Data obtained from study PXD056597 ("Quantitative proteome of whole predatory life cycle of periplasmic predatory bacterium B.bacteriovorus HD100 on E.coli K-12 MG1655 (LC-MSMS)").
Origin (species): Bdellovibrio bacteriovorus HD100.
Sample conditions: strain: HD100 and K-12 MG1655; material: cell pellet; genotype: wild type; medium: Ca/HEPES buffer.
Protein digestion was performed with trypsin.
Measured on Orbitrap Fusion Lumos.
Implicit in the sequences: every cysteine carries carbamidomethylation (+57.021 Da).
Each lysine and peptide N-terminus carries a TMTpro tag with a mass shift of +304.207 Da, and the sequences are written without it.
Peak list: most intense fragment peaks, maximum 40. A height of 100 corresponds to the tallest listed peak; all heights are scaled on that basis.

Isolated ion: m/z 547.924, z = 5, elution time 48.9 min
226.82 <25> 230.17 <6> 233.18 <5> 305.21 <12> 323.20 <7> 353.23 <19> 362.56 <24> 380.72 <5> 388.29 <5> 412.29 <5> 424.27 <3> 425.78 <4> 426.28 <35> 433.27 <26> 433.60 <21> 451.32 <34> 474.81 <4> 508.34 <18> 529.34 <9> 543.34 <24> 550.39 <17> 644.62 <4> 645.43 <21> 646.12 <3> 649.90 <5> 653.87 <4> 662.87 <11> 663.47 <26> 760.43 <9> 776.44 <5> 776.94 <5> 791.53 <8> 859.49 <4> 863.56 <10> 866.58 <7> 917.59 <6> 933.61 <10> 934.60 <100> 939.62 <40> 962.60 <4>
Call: NKPHVNIGTIGHVDHGK
Confidence: very high
PTMs: only the fixed ones
Chemical formula: C103[13C]21H202N30[15N]6O32
Explained intensity: 39%
Backbone bonds with an ion: 11 of 16
Neutral mass: 2734.584 Da
Peak annotations: y1 = 451.32, y2 = 508.34, y3²⁺ = 323.20, y4 = 760.43, y4²⁺ = 380.72, y5 = 859.49, y10²⁺ = 662.87, y12²⁺ = 776.44, b2²⁺ = 426.28, b3²⁺ = 474.81, b4²⁺ = 543.34, b4³⁺ = 362.56, b6²⁺ = 649.90, b6³⁺ = 433.60, y10-H2O²⁺ = 653.87, intact tag = 305.21, y12²⁺ 13C = 776.94